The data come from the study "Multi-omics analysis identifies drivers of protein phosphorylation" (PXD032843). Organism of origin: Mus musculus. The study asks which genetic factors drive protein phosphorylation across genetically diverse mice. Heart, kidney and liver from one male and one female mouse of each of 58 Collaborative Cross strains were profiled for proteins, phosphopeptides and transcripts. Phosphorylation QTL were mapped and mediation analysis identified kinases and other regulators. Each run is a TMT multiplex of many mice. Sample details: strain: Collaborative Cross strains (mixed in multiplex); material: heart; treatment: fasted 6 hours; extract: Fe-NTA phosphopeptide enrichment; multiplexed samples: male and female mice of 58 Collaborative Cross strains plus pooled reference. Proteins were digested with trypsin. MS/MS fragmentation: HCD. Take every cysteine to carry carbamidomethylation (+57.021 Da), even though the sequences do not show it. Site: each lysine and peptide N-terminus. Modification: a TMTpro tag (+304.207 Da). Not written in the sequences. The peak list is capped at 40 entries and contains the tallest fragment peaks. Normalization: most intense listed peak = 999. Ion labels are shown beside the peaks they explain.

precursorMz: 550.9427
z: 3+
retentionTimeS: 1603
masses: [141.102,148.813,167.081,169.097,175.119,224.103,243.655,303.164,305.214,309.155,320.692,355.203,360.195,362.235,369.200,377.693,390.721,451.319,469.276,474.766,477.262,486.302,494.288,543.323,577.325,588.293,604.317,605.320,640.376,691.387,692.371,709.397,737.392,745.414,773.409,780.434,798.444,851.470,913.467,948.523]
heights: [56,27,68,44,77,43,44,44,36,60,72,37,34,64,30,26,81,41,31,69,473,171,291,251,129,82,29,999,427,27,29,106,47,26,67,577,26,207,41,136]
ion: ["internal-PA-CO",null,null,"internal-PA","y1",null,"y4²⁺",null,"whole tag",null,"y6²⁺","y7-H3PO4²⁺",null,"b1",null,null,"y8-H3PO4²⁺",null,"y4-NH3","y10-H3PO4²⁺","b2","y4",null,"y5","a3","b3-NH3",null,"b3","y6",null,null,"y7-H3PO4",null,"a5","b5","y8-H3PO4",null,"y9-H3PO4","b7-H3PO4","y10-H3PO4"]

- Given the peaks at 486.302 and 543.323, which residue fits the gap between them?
  The match is glycine (G): gap 57.021, residue mass 57.021.

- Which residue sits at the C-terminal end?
  R = arginine.

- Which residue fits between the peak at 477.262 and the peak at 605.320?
  The match is glutamine (Q): gap 128.058, residue mass 128.059.

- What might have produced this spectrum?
  GDQPAAS(ph)PGPTLR (prob. 99%)